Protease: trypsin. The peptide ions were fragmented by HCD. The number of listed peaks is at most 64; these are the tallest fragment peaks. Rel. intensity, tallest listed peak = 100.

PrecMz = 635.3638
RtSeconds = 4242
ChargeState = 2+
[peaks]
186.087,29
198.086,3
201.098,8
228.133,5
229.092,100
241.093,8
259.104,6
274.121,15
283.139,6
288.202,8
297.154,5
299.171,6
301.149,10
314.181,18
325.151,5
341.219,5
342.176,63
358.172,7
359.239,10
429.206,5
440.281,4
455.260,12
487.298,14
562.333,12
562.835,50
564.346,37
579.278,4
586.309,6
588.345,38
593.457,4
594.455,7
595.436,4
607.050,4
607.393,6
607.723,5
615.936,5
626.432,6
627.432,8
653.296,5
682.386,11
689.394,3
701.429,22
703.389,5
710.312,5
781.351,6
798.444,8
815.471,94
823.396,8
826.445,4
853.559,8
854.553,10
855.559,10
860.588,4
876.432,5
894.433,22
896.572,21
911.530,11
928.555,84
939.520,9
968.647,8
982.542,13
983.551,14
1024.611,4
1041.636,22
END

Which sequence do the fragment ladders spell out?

The precursor has m/z 635.3638 and charge 2+, which gives a neutral mass of 1268.713 Da.

The y ladder begins at 19.018 (water plus a proton) and is read from the C-terminus:
y2 288.202: +269.184 = a gap that fits L/I + R (order open)
y3 359.239: +71.037 = A
y4 487.298: +128.059 = Q
y5 588.345: +101.047 = T
y6 701.429: +113.084 = L/I
y7 815.471: +114.042 = N
y8 928.555: +113.084 = L/I
y9 1041.636: +113.081 = L/I
Delta (MH+ - last y): 228.08 = a gap that fits M + P, or N + N (order open)

b series, N-terminal end first, starting from the mass of a proton (1.007):
b2 229.092: +228.085 = a gap that fits M + P, or N + N (order open)
b3 342.176: +113.084 = L/I
b4 455.260: +113.084 = L/I
b6 682.386: +227.126 = a gap that fits A + R, or L/I + N, or Q + V (order open)

Together the steps give <228.085>LLNLTQA<269.184>, with each open stretch written as its mass. I and L are not distinguished.

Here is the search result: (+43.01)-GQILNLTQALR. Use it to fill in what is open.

The gap of 228.085 is (+43.01)-GQ, calculated 228.086.
The gap of 269.184 is LR, calculated 269.185.
The peptide's calculated mass is 1268.720 Da.

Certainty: confident
Matched peaks: {"229.092": "b2", "815.471": "y7", "928.555": "y8", "342.176": "b3", "588.345": "y5", "701.429": "y6", "1041.636": "y9", "314.181": "a3", "487.298": "y4", "455.260": "b4", "911.530": "y8-NH3", "682.386": "b6", "301.149": "internal-TQA", "359.239": "y3", "201.098": "a2", "288.202": "y2", "798.444": "y7-NH3", "283.139": "internal-TQA-H2O", "341.219": "internal-ILN", "325.151": "b3-NH3", "228.133": "internal-LN", "1024.611": "y9-NH3"}